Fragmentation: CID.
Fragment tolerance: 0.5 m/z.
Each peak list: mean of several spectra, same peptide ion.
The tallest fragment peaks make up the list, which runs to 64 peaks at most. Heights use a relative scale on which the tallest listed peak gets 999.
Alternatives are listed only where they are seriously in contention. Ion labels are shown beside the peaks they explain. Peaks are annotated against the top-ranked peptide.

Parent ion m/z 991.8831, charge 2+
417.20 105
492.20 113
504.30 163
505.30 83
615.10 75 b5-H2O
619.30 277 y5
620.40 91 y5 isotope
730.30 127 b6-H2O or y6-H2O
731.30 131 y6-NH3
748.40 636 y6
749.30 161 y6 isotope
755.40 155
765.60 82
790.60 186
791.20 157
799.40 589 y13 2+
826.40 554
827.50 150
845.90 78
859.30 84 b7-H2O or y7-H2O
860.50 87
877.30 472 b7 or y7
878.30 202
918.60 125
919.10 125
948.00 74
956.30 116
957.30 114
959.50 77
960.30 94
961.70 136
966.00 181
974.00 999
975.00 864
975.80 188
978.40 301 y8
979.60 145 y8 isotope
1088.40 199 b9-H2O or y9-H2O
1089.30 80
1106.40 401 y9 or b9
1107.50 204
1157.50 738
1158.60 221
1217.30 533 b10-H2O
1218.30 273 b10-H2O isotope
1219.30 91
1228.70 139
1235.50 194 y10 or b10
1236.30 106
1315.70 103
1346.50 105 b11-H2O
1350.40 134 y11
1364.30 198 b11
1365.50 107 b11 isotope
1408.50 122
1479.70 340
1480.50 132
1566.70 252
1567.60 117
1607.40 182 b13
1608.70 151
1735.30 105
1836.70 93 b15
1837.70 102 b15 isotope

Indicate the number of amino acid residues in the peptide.
Residue count: 16.

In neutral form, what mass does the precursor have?
Subtract 1.00728 from the m/z and multiply the result by 2: 1981.752 Da.

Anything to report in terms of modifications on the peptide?
Yes, record cyclised carbamidomethylation on C1 and carbamidomethylation on C5.

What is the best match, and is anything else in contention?
C(pyrocam)LESC(cam)DEQTEENEQTK
P(correct): 0.99

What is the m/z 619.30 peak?
For m/z 619.30, the assignment is y5: the last 5 residues (NEQTK), charge 1+.

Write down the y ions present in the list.
y5, y6, y8, y11 and y13.

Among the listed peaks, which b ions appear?
b11, b13 and b15.